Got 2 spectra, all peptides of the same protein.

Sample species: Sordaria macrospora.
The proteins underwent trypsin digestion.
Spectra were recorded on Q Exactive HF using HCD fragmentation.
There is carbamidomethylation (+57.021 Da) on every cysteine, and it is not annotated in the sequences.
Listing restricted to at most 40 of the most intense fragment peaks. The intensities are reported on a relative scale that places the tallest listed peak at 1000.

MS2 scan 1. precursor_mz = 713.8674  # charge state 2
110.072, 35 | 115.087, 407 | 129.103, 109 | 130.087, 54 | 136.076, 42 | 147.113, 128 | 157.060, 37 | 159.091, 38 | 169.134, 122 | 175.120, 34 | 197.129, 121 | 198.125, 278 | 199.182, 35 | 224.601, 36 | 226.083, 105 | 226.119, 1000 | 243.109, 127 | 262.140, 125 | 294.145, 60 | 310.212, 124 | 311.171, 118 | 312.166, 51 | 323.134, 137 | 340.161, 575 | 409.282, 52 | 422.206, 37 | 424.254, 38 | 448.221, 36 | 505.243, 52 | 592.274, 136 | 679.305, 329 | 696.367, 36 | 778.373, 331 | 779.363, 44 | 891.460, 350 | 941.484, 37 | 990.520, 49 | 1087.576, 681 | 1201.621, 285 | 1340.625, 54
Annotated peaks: 147.11 is y1 +K; 262.14 is y2 +D; 448.22 is y3 +W; 505.24 is y4 +G; 592.27 is y5 +S; 679.31 is y6 +S; 778.37 is y7 +V; 891.46 is y8 +I; 990.52 is y9 +V; 1087.58 is y10 +P; 1201.62 is y11 +N; 226.12 is b2 +PQ; 340.16 is b3 +N; 129.10 is y1-H2O; 130.09 is y1-NH3; 323.13 is b3-NH3; 198.13 is a2; 312.17 is a3; 169.13 is int(PV-CO); 197.13 is int(PV); 243.11 is int(QN); 310.21 is int(PVI); 311.17 is int(NPV); 409.28 is int(PVIV); 424.25 is int(NPVI); 159.09 is imm(W)
Rank 1: PQNPVIVSSGWDK, almost certain

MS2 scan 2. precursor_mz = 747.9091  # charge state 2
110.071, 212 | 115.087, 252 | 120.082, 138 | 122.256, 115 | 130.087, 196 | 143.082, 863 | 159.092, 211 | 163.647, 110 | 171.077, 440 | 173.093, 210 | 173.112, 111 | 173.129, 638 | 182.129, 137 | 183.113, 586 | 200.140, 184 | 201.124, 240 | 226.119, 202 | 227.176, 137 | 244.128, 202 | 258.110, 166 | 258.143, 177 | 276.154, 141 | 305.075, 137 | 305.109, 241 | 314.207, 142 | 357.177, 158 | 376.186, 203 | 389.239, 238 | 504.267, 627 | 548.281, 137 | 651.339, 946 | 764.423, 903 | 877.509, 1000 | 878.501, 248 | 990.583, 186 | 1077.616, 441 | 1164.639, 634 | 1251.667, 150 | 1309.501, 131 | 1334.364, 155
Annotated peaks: 276.15 is y2 +EK; 389.24 is y3 +L; 504.27 is y4 +D; 651.34 is y5 +F; 764.42 is y6 +I; 877.51 is y7 +I; 990.58 is y8 +I; 1077.62 is y9 +S; 1164.64 is y10 +S; 1251.67 is y11 +S; 143.08 is b2 +AA; 244.13 is b3 +T; 130.09 is y1-NH3; 258.14 is y2-H2O; 226.12 is b3-H2O; 115.09 is a2; 173.09 is int(AT); 173.13 is int(SI-CO); 183.11 is int(SI-H2O); 201.12 is int(SI); 227.18 is int(II); 314.21 is int(SII); 376.19 is int(IFD); 120.08 is imm(F)
Rank 1: AATSSSIIIFDLEK, almost certain

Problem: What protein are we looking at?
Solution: Guanine nucleotide-binding protein subunit beta-like protein (SMACR_07639, A0A8S9A073).

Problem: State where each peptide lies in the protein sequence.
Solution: PQNPVIVSSGWDK (160-172), AATSSSIIIFDLEK (250-263).

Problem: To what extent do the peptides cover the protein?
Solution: The peptides include 27 of the 316 residues of the protein (9%).